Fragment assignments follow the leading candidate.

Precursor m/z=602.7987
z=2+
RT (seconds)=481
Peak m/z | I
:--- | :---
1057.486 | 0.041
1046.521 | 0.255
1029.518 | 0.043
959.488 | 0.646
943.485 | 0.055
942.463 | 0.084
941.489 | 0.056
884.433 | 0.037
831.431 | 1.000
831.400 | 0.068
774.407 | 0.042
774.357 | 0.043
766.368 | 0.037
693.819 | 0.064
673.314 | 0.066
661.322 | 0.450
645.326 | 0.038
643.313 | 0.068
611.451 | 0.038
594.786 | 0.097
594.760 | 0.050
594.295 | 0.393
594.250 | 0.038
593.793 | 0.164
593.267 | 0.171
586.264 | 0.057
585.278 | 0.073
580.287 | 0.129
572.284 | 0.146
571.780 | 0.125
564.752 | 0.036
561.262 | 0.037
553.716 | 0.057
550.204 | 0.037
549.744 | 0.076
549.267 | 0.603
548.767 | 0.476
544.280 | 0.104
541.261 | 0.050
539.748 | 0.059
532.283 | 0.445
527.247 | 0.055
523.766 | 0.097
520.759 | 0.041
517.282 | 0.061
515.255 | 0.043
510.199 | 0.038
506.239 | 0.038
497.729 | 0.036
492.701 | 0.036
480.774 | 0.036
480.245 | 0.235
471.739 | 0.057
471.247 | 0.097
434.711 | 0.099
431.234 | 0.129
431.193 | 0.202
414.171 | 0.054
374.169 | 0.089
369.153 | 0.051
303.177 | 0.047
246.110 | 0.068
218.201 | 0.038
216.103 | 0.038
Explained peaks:
mz,ion
303.177,y2 +QR
431.234,y3 +Q
532.283,y4 +T
661.322,y5 +E
774.407,y6 +L
831.431,y7 +G
959.488,y8 +Q
480.245,y8 2+
1046.521,y9 +S
523.766,y9 2+
246.110,b2 +[Carbamidomethyl]-TS
374.169,b3 +Q
431.193,b4 +G
544.280,b5 +L
673.314,b6 +E
774.357,b7 +T
515.255,y4-NH3
643.313,y5-H2O
941.489,y8-H2O
942.463,y8-NH3
471.247,y8-H2O 2+
471.739,y8-NH3 2+
527.247,b5-NH3
593.793,prec-H2O 2+
594.295,prec-NH3 2+
Hits:
#1 [Carbamidomethyl]-TSQGLETQQR	0.80
#2 other	0.20

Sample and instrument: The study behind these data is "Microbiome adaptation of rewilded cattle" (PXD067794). The sample comes from Bos taurus. Conditions of this sample: material: feces; setting: rewilded free-ranging herd, forest and coastal foraging; extract: microbial cell protein, in-gel tryptic digest. Proteins were digested with trypsin. For these measurements the instrument was timsTOF Pro.